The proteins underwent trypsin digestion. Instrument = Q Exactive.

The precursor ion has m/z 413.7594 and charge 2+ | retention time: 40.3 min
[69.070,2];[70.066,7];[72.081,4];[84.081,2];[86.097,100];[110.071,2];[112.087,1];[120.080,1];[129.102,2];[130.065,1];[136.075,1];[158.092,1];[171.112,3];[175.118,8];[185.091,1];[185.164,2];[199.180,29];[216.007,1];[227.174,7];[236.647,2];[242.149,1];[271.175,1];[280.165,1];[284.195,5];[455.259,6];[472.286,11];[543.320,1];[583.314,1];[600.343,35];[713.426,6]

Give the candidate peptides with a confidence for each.
ILGAPSLR (0.99)

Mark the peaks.
y1+ = 175.118; y4+ = 472.286; y4++ = 236.647; y5+ = 543.320; y6+ = 600.343; y7+ = 713.426; b2+ = 227.174; b3+ = 284.195; y1-NH3+ = 158.092; y2-NH3+ = 271.175; y4-NH3+ = 455.259; y6-NH3+ = 583.314; a2+ = 199.180; int. LG = 171.112; int. PS = 185.091; int. LGA = 242.149; immonium P = 70.066; immonium L/I = 86.097; immonium R-NH3 = 112.087

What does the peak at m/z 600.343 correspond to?
The ion y6+ accounts for m/z 600.343: the last 6 residues (GAPSLR), charge 1+.

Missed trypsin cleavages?
No site was missed.

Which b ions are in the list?
b2 and b3.